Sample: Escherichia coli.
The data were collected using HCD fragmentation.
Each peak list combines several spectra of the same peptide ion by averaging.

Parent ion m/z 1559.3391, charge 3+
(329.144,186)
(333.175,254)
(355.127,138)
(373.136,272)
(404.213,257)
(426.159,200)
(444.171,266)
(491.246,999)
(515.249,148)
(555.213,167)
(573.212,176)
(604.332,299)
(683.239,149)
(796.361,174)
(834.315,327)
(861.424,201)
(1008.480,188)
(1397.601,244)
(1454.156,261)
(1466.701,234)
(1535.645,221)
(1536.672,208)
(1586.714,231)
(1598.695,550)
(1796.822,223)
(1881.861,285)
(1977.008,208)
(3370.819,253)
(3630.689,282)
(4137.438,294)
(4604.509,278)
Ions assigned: 333.175 = y3; 404.213 = y4; 491.246 = y5; 604.332 = y6; 861.424 = y8; 1008.480 = y9; 1466.701 = y13; 1881.861 = y16; 1397.601 = y23^2; 1454.156 = y24^2; 1535.645 = y25^2; 834.315 = b9; 373.136 = b4-H2O; 444.171 = b5-H2O; 573.212 = b6-H2O; 329.144 = AEGA internal
Leading candidate: STDSAEGADVVDMNLTYLYN(+0.98)DGEFWHFMNNETFEQLSADAK
Reliability: leaning
Other contenders: STDSAEGADVVDMNLTYLYNDGEFWHFMNN(+0.98)ETFEQLSADAK - doubtful; STDSAEGADVVDMN(+0.98)LTYLYNDGEFWHFMNNETFEQLSADAK - doubtful; STDSAEGADVVDMNLTYLYNDGEFWHFMN(+0.98)NETFEQLSADAK - doubtful
The peaks do not settle the modification site.
From protein: Elongation factor P (efp, P0A6N4); Protein's organism: Escherichia coli